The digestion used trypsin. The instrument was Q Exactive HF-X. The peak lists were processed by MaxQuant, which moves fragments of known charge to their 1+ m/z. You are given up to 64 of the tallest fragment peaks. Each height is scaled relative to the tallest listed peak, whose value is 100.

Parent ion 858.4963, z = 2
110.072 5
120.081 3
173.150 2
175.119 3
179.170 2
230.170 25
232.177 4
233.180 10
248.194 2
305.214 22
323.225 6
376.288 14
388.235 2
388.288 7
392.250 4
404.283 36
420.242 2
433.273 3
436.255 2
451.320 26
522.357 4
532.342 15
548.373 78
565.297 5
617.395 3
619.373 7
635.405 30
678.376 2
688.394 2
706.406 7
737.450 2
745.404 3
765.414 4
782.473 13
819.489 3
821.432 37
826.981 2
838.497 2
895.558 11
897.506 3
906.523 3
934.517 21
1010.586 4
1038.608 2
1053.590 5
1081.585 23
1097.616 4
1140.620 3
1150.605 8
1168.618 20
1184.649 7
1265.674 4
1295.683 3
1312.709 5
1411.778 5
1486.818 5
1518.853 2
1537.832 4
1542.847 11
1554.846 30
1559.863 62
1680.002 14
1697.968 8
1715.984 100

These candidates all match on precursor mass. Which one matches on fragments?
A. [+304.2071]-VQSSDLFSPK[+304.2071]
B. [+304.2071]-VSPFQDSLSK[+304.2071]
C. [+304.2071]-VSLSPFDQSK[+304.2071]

[+304.2071]-VQSSDLFSPK[+304.2071] (A). Series b and y, matched ions: 18 for A, 4 for B and 4 for C.

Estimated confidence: 99%
Explained peaks:
- precursor, 1715.984
- y2, 548.373
- b5, 821.432
- b1, 404.283
- y3, 635.405
- y1, 451.320
- b7, 1081.585
- whole tag, 305.214
- b6, 934.517
- b8, 1168.618
- b2, 532.342
- a1, 376.288
- y4, 782.473
- y5, 895.558
- b8-H2O, 1150.605
- y8, 1184.649
- b4, 706.406
- b3, 619.373
- y9, 1312.709
- a7, 1053.590
- y7, 1097.616
- y6, 1010.586
- b9, 1265.674
- a8, 1140.620
- y9-NH3, 1295.683
- imm(F), 120.081
- a6, 906.523
- y3-H2O, 617.395
- b4-H2O, 688.394